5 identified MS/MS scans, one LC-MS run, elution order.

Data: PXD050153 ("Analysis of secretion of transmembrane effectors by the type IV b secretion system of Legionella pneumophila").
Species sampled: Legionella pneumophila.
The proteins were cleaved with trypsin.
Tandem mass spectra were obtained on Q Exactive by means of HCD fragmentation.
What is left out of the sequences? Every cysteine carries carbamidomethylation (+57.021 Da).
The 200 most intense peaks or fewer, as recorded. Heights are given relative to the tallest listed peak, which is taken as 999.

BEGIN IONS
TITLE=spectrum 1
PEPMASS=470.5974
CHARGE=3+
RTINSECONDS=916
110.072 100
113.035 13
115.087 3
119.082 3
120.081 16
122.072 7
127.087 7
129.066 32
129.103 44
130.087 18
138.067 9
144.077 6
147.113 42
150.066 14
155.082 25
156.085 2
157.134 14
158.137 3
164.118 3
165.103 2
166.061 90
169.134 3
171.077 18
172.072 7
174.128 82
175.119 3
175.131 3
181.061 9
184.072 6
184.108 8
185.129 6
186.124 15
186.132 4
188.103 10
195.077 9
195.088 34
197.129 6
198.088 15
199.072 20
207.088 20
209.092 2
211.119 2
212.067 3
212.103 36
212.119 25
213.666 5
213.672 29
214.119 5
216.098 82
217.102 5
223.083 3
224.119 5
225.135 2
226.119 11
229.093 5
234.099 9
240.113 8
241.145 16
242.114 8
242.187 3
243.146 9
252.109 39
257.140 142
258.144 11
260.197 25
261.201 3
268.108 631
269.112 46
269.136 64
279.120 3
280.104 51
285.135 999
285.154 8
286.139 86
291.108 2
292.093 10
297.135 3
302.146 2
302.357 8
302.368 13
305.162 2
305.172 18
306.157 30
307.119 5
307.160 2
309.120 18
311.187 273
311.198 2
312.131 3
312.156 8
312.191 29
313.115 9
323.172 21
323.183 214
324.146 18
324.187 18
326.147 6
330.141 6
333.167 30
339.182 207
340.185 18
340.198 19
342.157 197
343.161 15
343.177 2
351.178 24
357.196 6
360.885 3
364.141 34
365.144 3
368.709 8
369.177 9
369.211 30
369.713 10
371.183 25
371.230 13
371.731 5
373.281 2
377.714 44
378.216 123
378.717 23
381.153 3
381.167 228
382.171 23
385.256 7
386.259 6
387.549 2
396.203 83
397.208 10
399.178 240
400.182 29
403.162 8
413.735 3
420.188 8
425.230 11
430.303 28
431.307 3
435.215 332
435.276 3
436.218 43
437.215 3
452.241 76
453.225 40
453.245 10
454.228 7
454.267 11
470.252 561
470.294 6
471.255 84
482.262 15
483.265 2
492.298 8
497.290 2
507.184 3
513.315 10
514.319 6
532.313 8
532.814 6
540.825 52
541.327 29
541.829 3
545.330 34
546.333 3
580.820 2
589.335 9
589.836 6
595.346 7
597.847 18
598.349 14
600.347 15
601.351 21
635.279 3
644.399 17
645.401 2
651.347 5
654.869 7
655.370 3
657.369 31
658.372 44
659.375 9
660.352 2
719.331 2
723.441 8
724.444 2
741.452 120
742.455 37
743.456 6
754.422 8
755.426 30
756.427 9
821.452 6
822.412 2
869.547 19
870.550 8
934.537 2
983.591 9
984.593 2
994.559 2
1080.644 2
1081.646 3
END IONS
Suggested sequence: TNNPNKPVDGIIK
Confidence: highly likely, 90%
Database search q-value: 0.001
Explained peaks: 129.103 y1-H2O, 130.087 y1-NH3, 147.113 y1, 188.103 a2, 198.088 b2-H2O, 199.072 b2-NH3, 216.098 b2, 217.102 b2 M+1, 242.187 y2-H2O, 260.197 y2, 261.201 y2 M+1, 302.146 a3, 312.131 b3-H2O, 313.115 b3-NH3, 330.141 b3, 360.885 y10³⁺, 371.230 y7²⁺, 371.731 y7²⁺ M+1, 373.281 y3, 430.303 y4, 431.307 y4 M+1, 435.276 y8²⁺, 492.298 y9²⁺, 532.313 y10-NH3²⁺, 532.814 y10-NH3²⁺ M+1, 540.825 y10²⁺, 541.327 y10²⁺ M+1, 541.829 y10²⁺ M+2, 545.330 y5, 546.333 y5 M+1, 589.335 y11-NH3²⁺, 589.836 y11-NH3²⁺ M+1, 597.847 y11²⁺, 598.349 y11²⁺ M+1, 644.399 y6, 645.401 y6 M+1, 654.869 y12²⁺, 655.370 y12²⁺ M+1, 723.441 y7-H2O, 724.444 y7-H2O M+1, 741.452 y7, 742.455 y7 M+1, 743.456 y7 M+2, 869.547 y8, 870.550 y8 M+1, 983.591 y9, 984.593 y9 M+1, 1080.644 y10, 1081.646 y10 M+1

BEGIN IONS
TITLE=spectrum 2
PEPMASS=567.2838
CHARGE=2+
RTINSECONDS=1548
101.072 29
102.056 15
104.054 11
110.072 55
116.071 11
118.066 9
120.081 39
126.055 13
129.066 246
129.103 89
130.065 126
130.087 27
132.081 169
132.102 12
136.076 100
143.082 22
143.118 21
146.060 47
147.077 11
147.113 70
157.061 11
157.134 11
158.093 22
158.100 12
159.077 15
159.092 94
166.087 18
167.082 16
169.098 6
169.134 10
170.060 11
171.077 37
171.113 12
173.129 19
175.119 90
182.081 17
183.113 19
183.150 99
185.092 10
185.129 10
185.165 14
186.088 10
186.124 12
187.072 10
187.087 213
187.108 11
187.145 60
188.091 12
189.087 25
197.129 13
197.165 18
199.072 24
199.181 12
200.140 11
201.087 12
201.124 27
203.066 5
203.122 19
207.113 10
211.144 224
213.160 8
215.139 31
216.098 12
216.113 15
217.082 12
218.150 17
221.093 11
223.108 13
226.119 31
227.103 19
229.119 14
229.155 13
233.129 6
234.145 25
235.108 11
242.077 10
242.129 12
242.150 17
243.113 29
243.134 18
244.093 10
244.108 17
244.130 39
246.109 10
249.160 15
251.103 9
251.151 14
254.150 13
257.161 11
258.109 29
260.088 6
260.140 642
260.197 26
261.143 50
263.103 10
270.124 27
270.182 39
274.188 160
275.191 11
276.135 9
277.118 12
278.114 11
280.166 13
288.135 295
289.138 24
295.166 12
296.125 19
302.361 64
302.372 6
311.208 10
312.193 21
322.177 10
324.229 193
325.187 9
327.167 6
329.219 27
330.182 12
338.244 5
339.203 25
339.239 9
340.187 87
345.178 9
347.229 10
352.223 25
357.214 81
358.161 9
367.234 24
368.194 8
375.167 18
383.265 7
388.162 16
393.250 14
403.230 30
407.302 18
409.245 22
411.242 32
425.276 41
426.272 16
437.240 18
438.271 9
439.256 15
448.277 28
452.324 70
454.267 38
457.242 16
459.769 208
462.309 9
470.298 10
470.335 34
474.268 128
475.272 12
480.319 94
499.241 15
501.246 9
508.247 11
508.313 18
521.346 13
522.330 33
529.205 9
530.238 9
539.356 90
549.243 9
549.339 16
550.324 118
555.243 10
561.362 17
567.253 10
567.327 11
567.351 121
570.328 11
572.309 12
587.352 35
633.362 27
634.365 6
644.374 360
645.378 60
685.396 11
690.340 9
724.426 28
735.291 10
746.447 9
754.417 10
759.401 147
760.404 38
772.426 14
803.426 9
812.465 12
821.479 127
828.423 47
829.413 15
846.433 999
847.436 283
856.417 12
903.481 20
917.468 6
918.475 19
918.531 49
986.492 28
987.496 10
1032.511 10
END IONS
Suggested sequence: TWSDGIAEVR
Confidence: almost certain, 99%
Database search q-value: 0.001
Explained peaks: 102.056 imm. E, 143.118 int GI-CO, 157.134 int IA-CO, 158.093 y1-NH3, 159.092 imm. W, 171.113 int GI, 175.119 y1, 185.129 int IA, 201.087 int AE, 201.124 int EV-CO, 203.066 int SD, 229.119 int EV, 242.077 int SDG-H2O, 242.150 int GIA, 257.161 y2-NH3, 260.088 int SDG, 260.140 a2, 261.143 a2 M+1, 270.124 b2-H2O, 274.188 y2, 275.191 y2 M+1, 288.135 b2, 289.138 b2 M+1, 375.167 b3, 403.230 y3, 457.242 y4-NH3, 474.268 y4, 475.272 y4 M+1, 508.247 y9-NH3²⁺, 529.205 b5-H2O, 570.328 y5-NH3, 587.352 y5, 644.374 y6, 645.378 y6 M+1, 759.401 y7, 760.404 y7 M+1, 828.423 y8-H2O, 829.413 y8-NH3, 846.433 y8, 847.436 y8 M+1, 1032.511 y9

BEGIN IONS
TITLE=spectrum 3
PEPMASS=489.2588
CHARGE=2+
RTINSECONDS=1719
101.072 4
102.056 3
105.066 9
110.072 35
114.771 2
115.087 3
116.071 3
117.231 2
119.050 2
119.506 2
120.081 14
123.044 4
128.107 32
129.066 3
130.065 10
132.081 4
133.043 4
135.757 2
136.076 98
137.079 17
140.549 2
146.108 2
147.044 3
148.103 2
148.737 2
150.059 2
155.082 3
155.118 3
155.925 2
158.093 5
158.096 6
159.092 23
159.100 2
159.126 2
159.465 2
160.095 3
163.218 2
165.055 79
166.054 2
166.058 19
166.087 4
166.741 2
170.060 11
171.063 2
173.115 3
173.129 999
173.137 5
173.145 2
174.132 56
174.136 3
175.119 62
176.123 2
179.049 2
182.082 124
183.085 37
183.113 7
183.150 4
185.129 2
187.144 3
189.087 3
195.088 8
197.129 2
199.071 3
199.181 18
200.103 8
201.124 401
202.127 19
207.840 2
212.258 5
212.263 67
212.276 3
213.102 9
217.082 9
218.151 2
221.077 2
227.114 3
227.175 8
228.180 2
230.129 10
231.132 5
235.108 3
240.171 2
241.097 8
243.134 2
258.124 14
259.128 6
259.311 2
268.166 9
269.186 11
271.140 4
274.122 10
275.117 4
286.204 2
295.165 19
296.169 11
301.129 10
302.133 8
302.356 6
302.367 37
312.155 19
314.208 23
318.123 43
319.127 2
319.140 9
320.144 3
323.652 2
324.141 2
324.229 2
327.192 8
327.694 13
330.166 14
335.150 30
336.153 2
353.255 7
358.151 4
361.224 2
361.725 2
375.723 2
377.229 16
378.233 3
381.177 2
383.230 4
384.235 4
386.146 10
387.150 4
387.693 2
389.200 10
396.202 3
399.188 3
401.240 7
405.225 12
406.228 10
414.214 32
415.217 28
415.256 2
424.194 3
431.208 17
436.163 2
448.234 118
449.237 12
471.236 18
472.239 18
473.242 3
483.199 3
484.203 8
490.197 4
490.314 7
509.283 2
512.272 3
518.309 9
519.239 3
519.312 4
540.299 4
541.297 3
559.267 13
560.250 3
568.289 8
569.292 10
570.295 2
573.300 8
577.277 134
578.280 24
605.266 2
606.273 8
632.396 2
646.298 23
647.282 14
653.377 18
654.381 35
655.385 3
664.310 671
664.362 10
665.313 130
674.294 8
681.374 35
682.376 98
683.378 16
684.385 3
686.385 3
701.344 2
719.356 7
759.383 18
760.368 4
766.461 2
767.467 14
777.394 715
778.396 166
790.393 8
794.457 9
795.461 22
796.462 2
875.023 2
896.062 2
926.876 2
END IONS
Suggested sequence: SIISELCR
Confidence: almost certain, 99%
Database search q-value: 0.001 | Protein match: Large ribosomal subunit protein uL4 (rplD, Q5ZYP2)
Explained peaks: 102.056 imm. E, 133.043 imm. C(cam), 158.093 y1-NH3, 173.129 a2, 174.132 a2 M+1, 175.119 y1, 176.123 y1 M+1, 183.113 b2-H2O, 189.087 int SE-CO, 199.071 int SE-H2O, 199.181 int II-CO, 201.124 b2, 202.127 b2 M+1, 217.082 int SE, 227.175 int II, 228.180 int II M+1, 243.134 int EL, 274.122 int LC, 312.155 int ISE-H2O, 314.208 b3, 318.123 y2-NH3, 319.127 y2-NH3 M+1, 323.652 y5-H2O²⁺, 330.166 int ISE, 335.150 y2, 336.153 y2 M+1, 383.230 b4-H2O, 389.200 y6²⁺, 401.240 b4, 431.208 y3-NH3, 448.234 y3, 449.237 y3 M+1, 490.197 int SELC, 512.272 b5-H2O, 559.267 y4-H2O, 560.250 y4-NH3, 577.277 y4, 578.280 y4 M+1, 646.298 y5-H2O, 647.282 y5-NH3, 664.310 y5, 665.313 y5 M+1, 759.383 y6-H2O, 760.368 y6-NH3, 777.394 y6, 778.396 y6 M+1

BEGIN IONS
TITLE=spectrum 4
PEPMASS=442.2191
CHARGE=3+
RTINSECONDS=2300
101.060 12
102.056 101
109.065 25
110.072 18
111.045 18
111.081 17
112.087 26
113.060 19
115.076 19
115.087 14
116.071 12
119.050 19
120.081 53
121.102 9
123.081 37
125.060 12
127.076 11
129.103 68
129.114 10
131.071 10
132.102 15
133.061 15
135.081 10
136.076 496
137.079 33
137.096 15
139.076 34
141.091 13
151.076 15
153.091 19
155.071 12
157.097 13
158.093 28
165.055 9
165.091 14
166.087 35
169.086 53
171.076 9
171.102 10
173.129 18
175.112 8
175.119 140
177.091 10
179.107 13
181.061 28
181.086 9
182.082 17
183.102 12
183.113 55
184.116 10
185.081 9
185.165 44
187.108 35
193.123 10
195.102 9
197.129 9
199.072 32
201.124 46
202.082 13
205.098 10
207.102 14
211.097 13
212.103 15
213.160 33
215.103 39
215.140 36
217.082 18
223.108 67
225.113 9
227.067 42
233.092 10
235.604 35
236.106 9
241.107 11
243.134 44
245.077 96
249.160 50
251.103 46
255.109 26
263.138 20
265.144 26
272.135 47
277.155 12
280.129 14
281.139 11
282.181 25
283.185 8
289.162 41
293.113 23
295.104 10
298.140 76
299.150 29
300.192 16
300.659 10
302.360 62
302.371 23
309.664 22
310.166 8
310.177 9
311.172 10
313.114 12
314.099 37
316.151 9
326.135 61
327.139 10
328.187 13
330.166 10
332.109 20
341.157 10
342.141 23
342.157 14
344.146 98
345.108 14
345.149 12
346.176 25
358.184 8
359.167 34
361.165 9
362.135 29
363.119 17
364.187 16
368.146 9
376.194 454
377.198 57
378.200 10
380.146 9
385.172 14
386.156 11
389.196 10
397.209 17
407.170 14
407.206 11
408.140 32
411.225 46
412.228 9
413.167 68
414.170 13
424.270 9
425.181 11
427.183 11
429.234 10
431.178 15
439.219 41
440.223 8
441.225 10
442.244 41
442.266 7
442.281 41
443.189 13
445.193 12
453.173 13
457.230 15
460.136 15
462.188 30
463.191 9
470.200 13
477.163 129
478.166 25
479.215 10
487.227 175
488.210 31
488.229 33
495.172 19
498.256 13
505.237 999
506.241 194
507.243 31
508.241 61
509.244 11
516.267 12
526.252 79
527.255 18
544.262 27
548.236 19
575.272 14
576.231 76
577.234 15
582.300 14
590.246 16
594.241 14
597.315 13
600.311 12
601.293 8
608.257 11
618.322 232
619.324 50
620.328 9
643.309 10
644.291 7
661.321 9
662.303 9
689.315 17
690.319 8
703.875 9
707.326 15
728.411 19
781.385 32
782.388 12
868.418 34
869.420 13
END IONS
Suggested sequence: EDVLSYIESNR
Confidence: almost certain, 99%
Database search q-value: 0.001
Explained peaks: 102.056 a1, 112.087 imm. R-NH3, 129.114 imm. R, 136.076 imm. Y, 137.079 imm. Y M+1, 158.093 y1-NH3, 173.129 int LS-CO, 175.119 y1, 183.113 int LS-H2O, 184.116 int LS-H2O M+1, 185.165 int VL-CO, 187.108 int DV-CO, 201.124 int LS, 202.082 int SN, 213.160 int VL, 215.103 int DV, 215.140 int IE-CO, 217.082 a2, 223.108 int SY-CO, 227.067 b2-H2O, 233.092 int SY-H2O, 243.134 int IE, 245.077 b2, 249.160 int YI-CO, 251.103 int SY, 272.135 y2-NH3, 277.155 int YI, 282.181 int VLS-H2O, 283.185 int VLS-H2O M+1, 289.162 y2, 300.192 int VLS, 300.659 y5-H2O²⁺, 309.664 y5²⁺, 310.166 y5²⁺ M+1, 316.151 a3, 326.135 b3-H2O, 327.139 b3-H2O M+1, 328.187 int DVL, 330.166 int IES, 344.146 b3, 345.149 b3 M+1, 346.176 int LSY-H2O, 358.184 y3-H2O, 359.167 y3-NH3, 364.187 int LSY, 376.194 y3, 377.198 y3 M+1, 378.200 y3 M+2, 429.234 a4, 439.219 b4-H2O, 440.223 b4-H2O M+1, 457.230 b4, 487.227 y4-H2O, 488.210 y4-NH3, 488.229 y4-H2O M+1, 505.237 y4, 506.241 y4 M+1, 507.243 y4 M+2, 516.267 a5, 526.252 b5-H2O, 527.255 b5-H2O M+1, 544.262 b5, 600.311 y5-H2O, 601.293 y5-NH3, 618.322 y5, 619.324 y5 M+1, 620.328 y5 M+2, 689.315 b6-H2O, 690.319 b6-H2O M+1, 707.326 b6, 781.385 y6, 782.388 y6 M+1, 868.418 y7, 869.420 y7 M+1

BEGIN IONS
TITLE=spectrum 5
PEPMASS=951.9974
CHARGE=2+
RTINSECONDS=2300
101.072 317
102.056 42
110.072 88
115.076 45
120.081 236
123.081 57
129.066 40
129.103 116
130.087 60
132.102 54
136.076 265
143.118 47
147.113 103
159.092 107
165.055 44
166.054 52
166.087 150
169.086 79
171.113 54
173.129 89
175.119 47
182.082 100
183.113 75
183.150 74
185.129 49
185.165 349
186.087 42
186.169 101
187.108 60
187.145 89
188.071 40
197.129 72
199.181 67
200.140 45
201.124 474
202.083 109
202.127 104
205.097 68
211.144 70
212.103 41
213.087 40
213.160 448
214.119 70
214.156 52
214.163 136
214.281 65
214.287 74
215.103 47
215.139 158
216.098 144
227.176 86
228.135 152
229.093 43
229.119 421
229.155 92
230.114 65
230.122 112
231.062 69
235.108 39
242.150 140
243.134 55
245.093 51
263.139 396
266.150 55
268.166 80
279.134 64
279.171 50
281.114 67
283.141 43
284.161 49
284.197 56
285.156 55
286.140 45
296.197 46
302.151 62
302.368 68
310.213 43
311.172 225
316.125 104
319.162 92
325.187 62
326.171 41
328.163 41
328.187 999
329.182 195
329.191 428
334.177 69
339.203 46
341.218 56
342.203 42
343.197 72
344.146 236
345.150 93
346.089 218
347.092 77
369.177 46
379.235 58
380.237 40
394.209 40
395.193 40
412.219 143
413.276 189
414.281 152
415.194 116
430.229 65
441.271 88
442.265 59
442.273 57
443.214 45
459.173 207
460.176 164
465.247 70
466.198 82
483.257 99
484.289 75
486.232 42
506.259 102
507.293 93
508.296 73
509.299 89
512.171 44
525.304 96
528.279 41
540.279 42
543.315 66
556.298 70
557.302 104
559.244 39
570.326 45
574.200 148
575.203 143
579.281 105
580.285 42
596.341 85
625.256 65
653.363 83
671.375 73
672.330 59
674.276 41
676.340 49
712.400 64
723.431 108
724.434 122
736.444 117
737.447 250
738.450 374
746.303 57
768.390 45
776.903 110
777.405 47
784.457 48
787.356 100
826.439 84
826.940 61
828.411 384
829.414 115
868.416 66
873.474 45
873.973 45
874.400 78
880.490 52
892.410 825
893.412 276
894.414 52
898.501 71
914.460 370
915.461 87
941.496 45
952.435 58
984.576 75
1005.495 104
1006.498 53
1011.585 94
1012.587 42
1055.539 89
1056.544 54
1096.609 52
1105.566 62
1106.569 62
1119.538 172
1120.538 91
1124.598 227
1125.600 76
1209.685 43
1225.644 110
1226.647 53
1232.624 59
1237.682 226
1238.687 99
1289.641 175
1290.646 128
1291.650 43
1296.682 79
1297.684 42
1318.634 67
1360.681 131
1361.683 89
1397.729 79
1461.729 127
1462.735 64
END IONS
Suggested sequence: ISQLTAGLNIPTDLM[+15.9949]GDK
Confidence: almost certain, 99%
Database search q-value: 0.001 | Protein match: Nucleoid-associated protein lpg2755 (lpg2755, Q5ZRX1)
Explained peaks: 101.072 imm. Q, 129.103 y1-H2O, 130.087 y1-NH3, 147.113 y1, 173.129 a2, 183.113 b2-H2O, 201.124 b2, 202.127 b2 M+1, 212.103 int TAG-H2O, 230.114 int TAG, 242.150 int AGL, 285.156 int GLN, 311.172 b3-H2O, 319.162 y3, 325.187 int NIP, 329.182 b3, 341.218 int LNI, 343.197 int QLT, 430.229 int SQLT, 442.265 b4, 466.198 y4, 525.304 b5-H2O, 543.315 b5, 579.281 y5, 580.285 y5 M+1, 596.341 b6-H2O, 653.363 b7-H2O, 671.375 b7, 672.330 y13-NH3²⁺, 784.457 b8, 828.411 y8-CH4SO, 829.414 y8-CH4SO M+1, 874.400 y8-H2O, 880.490 b9-H2O, 892.410 y8, 893.412 y8 M+1, 894.414 y8 M+2, 898.501 b9, 941.496 y9-CH4SO, 1005.495 y9, 1006.498 y9 M+1, 1011.585 b10, 1012.587 b10 M+1, 1055.539 y10-CH4SO, 1056.544 y10-CH4SO M+1, 1119.538 y10, 1120.538 y10 M+1, 1209.685 b12, 1225.644 y12-CH4SO, 1226.647 y12-CH4SO M+1, 1232.624 y11, 1289.641 y12, 1290.646 y12 M+1, 1291.650 y12 M+2, 1296.682 y13-CH4SO, 1297.684 y13-CH4SO M+1, 1360.681 y13, 1361.683 y13 M+1, 1397.729 y14-CH4SO, 1461.729 y14, 1462.735 y14 M+1